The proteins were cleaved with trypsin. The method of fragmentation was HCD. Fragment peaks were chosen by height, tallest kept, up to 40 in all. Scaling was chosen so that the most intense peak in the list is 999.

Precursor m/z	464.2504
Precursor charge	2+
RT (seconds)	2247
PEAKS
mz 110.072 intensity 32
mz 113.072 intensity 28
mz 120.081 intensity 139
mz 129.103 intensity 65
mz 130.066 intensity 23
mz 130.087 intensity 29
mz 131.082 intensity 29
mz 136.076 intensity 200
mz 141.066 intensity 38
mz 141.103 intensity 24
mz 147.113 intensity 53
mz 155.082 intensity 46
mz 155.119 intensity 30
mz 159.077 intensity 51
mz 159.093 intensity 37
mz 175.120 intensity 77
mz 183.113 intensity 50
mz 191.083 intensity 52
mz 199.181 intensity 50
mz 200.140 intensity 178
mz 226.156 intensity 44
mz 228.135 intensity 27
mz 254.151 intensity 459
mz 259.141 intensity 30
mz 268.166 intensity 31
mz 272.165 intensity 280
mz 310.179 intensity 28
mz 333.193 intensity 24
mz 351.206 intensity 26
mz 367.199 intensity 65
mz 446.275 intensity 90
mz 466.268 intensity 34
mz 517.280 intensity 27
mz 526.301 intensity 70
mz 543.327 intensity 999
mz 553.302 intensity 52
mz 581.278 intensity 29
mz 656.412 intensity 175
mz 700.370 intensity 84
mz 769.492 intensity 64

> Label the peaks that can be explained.
y1 +K = 147.113, y2 +Y = 310.179, y3 +G = 367.199, y4 +V = 466.268, y5 +S = 553.302, y6 +F = 700.370, b2 +NL = 228.135, y1-H2O = 129.103, y1-NH3 = 130.087, a2 = 200.140, imm. F = 120.081, imm. Y = 136.076

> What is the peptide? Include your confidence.
NLFSVGYK [confident]

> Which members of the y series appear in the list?
y1, y2, y3, y4, y5 and y6.